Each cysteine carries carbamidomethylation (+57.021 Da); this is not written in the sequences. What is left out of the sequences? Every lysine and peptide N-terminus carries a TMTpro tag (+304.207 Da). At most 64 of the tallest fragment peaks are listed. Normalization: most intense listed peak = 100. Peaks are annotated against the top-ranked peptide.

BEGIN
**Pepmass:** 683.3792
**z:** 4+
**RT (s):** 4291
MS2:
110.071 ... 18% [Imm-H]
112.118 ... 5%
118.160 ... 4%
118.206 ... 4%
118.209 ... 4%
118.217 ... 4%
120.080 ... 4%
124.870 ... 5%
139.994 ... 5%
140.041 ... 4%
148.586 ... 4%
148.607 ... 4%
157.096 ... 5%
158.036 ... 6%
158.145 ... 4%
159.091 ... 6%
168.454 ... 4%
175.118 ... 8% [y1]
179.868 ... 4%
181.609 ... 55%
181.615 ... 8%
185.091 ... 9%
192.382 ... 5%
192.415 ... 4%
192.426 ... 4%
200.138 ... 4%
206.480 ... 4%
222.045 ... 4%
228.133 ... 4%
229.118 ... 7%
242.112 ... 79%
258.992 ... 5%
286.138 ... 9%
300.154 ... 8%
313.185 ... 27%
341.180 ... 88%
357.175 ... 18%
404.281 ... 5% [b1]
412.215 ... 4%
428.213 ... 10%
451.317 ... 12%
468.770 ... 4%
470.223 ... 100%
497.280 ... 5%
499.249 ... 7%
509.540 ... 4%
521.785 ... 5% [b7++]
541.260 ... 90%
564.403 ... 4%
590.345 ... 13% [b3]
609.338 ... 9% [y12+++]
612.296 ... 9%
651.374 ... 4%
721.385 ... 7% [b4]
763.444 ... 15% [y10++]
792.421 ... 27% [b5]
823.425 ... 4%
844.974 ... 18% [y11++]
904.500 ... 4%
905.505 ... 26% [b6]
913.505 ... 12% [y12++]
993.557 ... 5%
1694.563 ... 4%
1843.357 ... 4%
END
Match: VADMALHYANKYNIMLVR (99%)
Modified residues: only the fixed ones; Precursor mass error: -4.7 ppm; Share of listed intensity explained: 19%; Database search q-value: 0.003; Order not fixed by the main ion series: A2-D3, A9-V17

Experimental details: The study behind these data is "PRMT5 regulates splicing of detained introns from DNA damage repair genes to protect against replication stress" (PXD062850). Sample organism: Homo sapiens. Digestion was done with trypsin. The instrument was Orbitrap Eclipse, and the fragmentation method was HCD.